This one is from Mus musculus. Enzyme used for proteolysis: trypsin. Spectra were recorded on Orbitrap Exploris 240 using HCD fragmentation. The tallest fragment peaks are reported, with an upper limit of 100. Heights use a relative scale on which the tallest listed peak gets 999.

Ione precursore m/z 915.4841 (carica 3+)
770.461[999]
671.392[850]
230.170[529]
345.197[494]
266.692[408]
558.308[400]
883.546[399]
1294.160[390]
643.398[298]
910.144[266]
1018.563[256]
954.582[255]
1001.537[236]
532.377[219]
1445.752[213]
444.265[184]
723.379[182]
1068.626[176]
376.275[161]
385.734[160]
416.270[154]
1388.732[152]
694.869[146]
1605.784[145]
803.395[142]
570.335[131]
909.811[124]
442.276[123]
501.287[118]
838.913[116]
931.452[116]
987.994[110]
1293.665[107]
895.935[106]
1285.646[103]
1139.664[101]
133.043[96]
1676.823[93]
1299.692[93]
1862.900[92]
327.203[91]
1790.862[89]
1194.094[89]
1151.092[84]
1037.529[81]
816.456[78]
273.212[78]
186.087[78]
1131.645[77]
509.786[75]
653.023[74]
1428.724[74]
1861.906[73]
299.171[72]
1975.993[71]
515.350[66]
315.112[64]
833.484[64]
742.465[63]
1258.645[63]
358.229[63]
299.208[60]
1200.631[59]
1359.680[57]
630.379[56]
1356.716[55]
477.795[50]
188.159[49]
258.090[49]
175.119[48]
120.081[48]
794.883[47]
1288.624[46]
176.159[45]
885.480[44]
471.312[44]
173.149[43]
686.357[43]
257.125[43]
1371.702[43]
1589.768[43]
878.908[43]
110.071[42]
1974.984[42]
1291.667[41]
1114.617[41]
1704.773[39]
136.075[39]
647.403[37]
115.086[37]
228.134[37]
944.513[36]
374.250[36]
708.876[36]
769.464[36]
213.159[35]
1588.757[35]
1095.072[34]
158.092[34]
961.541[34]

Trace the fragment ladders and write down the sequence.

The precursor, m/z 915.4841 with charge state 3+, has neutral mass 2743.430 Da.

Beginning at water plus a proton (19.018), read the y ions from the C-terminus:
y1 376.275: +357.257 = K(+229.16)
y2 532.377: +156.102 = R
y3 647.403: +115.026 = D
y4 833.484: +186.081 = W
y5 961.541: +128.057 = Q
y6 1018.563: +57.022 = G
y7 1131.645: +113.082 = L/I
y8 1291.667: +160.022 = C(+57.02)
y9 1388.732: +97.065 = P
y10 1445.752: +57.020 = G
y11 1605.784: +160.032 = C(+57.02)
y12 1676.823: +71.039 = A
y13 1790.862: +114.039 = N
y14 1861.906: +71.044 = A
y15 1974.984: +113.078 = L/I
Interval from the last y ion to the full peptide (MH+): 769.45 = unidentified residues

b ladder as read from the N-terminus, with a proton (1.007) as the base:
b1 345.197: +344.190 = D with the terminal +229.16
b2 444.265: +99.068 = V
b3 501.287: +57.022 = G
b4 558.308: +57.021 = G
b5 671.392: +113.084 = L/I
b6 770.461: +99.069 = V
b7 883.546: +113.085 = L/I
b8 954.582: +71.036 = A
b9 1068.626: +114.044 = N
b10 1139.664: +71.038 = A
b11 1299.692: +160.028 = C(+57.02)
b12 1356.716: +57.024 = G

It matches (tmt)-DVGGIVLANAC(cam)GPC(cam)IGQWDRK(tmt), which is 2743.430 Da by calculation. Note that the steps do not separate L from I.

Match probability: 0.99
Fragment annotation: 376.275 (y(1) +K(tmt)); 532.377 (y(2) +R); 266.692 (y(2)^2); 647.403 (y(3) +D); 833.484 (y(4) +W); 961.541 (y(5) +Q); 1018.563 (y(6) +G); 509.786 (y(6)^2); 1131.645 (y(7) +I); 1291.667 (y(8) +C(cam)); 1388.732 (y(9) +P); 694.869 (y(9)^2); 1445.752 (y(10) +G); 723.379 (y(10)^2); 1605.784 (y(11) +C(cam)); 803.395 (y(11)^2); 1676.823 (y(12) +A); 838.913 (y(12)^2); 1790.862 (y(13) +N); 895.935 (y(13)^2); 1861.906 (y(14) +A); 931.452 (y(14)^2); 1974.984 (y(15) +L); 987.994 (y(15)^2); 1037.529 (y(16)^2 +V); 1151.092 (y(19)^2 +GGI); 1200.631 (y(20)^2 +V); 345.197 (b(1) +(tmt)-D); 444.265 (b(2) +V); 501.287 (b(3) +G); 558.308 (b(4) +G); 671.392 (b(5) +I); 770.461 (b(6) +V); 883.546 (b(7) +L); 954.582 (b(8) +A); 1068.626 (b(9) +N); 1139.664 (b(10) +A); 1299.692 (b(11) +C(cam)); 1356.716 (b(12) +G); 515.350 (y(2)-17); 630.379 (y(3)-17); 816.456 (y(4)-17); 944.513 (y(5)-17); 1001.537 (y(6)-17); 1114.617 (y(7)-17); 1371.702 (y(9)-17); 686.357 (y(9)-17^2); 1428.724 (y(10)-17); 1588.757 (y(11)-17); 794.883 (y(11)-17^2); 416.270 (a(2)); 643.398 (a(5)); 742.465 (a(6)); 909.811 (p-17^3); 158.092 (AN-28 internal); 186.087 (AN internal); 213.159 (IV internal); 228.134 (GGI internal); 257.125 (ANA internal); 258.090 (PC(cam) internal); 299.171 (LAN internal); 315.112 (C(cam)GP internal); 327.203 (VGGI internal); 133.043 (imm(C(cam))); 230.170 (intact tag); 910.144 (p-17^3+i); 1589.768 (y(11)-17+i); 1862.900 (y(14)+i); 1975.993 (y(15)+i)